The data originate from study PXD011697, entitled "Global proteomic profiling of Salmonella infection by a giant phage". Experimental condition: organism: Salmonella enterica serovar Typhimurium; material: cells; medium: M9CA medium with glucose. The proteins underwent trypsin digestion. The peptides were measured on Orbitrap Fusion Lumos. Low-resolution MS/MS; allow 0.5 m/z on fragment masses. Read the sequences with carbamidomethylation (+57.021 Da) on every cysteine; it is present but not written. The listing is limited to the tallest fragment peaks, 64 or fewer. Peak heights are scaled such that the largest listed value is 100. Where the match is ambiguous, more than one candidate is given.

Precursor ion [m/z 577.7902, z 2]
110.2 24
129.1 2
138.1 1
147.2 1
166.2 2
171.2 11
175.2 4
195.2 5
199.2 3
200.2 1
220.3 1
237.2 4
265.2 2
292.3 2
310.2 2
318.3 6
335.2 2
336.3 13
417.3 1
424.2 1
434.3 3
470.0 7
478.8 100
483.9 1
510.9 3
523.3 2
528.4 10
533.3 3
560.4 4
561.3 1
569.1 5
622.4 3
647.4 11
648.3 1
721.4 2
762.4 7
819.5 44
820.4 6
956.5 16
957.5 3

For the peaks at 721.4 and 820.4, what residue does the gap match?
The residue matching the gap of 99.0 is valine (V), residue mass 99.1.

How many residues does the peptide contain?
Residues: 10.

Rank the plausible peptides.
VVHGDNVVCR
Confidence: 0.99

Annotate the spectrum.
Imm-H = 110.2; a2 = 171.2; y1 = 175.2; b2 = 199.2; b3-H2O = 318.3; y2 = 335.2; b3 = 336.3; y3 = 434.3; y8^2+ = 478.8; y9^2+ = 528.4; y4 = 533.3; parent-H2O^2+ = 569.1; b6 = 622.4; y5 = 647.4; y5 M+1 = 648.3; b7 = 721.4; y6 = 762.4; y7 = 819.5; b8 = 820.4; y8 = 956.5; y8 M+1 = 957.5

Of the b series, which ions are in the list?
b2, b3, b6, b7 and b8.

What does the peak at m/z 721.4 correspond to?
What appears at m/z 721.4 is b7, namely the first 7 residues (VVHGDNV), charge 1+.